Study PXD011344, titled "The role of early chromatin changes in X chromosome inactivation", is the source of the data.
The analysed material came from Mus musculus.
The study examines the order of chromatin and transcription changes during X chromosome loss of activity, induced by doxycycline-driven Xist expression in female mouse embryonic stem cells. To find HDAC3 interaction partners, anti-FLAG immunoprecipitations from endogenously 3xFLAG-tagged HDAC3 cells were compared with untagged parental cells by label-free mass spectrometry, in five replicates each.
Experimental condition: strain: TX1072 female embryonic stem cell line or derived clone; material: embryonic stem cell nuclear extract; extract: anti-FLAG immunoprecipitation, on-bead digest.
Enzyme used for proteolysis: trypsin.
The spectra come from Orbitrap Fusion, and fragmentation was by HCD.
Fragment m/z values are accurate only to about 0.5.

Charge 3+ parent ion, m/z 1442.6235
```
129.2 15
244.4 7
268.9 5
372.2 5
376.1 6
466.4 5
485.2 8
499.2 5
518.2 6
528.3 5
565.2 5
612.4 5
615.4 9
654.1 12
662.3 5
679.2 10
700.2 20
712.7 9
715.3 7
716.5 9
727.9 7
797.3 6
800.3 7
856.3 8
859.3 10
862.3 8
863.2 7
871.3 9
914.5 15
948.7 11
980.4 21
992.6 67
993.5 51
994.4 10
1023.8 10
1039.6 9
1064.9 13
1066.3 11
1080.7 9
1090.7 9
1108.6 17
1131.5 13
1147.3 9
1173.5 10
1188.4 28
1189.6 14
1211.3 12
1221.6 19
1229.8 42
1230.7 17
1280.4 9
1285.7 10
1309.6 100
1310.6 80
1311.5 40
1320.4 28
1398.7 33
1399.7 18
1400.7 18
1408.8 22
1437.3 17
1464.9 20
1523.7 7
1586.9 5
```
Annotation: 376.1 (y3+ +KTK); 654.1 (y5+ +YD); 1131.5 (y9+); 1188.4 (y10+ +G); 1398.7 (y12+ +PL); 700.2 (y12++); 1064.9 (y19++); 1229.8 (y22++ +NSE); 466.4 (b4+); 565.2 (b5+ +V); 679.2 (b6+ +N); 980.4 (b9+ +GED); 1108.6 (b10+ +K); 1280.4 (b12+ +GD); 712.7 (b14++ +SG); 1464.9 (b28++); 129.2 (y1-H2O+); 800.3 (y6-NH3+); 662.3 (b6-NH3+); 1189.6 (y10+ 13C); 1399.7 (y12+ 13C)
Proposed sequence: [Gln->pyro-Glu]-QEKPVNGEDKGDSGVDTQNSEGNADEEDPLGPNCYYDKTK
Conf.: 0.90
Other candidates: none in contention
Mods: cyclisation to pyroglutamate on the N-terminus
Chemical formula: C178H269N49O75S
Intensity explained: 31%
Bonds covered: 14 of 39
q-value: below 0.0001
Protein match: Protein LSM14 homolog A (Lsm14a, Q8K2F8)
Position in protein: 327-366
Taxon: Mus musculus